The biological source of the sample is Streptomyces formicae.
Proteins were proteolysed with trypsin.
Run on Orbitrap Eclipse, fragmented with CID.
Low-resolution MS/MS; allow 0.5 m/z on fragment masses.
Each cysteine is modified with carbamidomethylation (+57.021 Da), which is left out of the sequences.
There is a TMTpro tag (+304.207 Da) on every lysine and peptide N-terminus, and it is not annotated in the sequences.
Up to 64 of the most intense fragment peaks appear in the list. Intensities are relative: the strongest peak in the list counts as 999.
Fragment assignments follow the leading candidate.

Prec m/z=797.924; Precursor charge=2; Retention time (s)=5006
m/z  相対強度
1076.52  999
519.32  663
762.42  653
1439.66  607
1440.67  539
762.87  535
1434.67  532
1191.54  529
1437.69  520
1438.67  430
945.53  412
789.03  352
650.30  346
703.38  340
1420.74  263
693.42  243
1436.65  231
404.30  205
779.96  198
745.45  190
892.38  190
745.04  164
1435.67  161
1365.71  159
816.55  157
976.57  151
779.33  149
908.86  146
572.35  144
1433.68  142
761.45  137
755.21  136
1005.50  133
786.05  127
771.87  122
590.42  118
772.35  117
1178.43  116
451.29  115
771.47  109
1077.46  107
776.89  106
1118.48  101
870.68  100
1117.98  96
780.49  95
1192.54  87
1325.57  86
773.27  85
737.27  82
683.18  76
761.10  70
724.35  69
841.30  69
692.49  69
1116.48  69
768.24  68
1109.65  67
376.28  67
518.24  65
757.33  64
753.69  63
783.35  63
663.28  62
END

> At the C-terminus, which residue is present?
Arginine, R.

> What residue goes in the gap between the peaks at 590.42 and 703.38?
Gap 112.96: leucine or isoleucine (L/I), residue mass 113.08.

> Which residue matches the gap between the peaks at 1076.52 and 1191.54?
The interval measures 115.02 and matches aspartate (D), residue mass 115.03.

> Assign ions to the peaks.
y6 650.30 | y7 +E 779.33 | y8 +L 892.38 | y9 +L 1005.50 | y10 +A 1076.52 | y11 +D 1191.54 | b1 +V 404.30 | b3 +DA 590.42 | b4 +L 703.38 | b5 +L 816.55 | b6 +E 945.53 | b11 1420.74 | b3-H2O 572.35 | a1 376.28 | b2 or y5 519.32 | precursor-H2O++ 789.03 | y10 iso1 1077.46 | y11 iso1 1192.54

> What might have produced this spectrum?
{"VDALLEMGSAER": "99%"}

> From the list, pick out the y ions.
y6, y7, y8, y9, y10 and y11.

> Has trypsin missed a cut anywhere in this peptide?
No.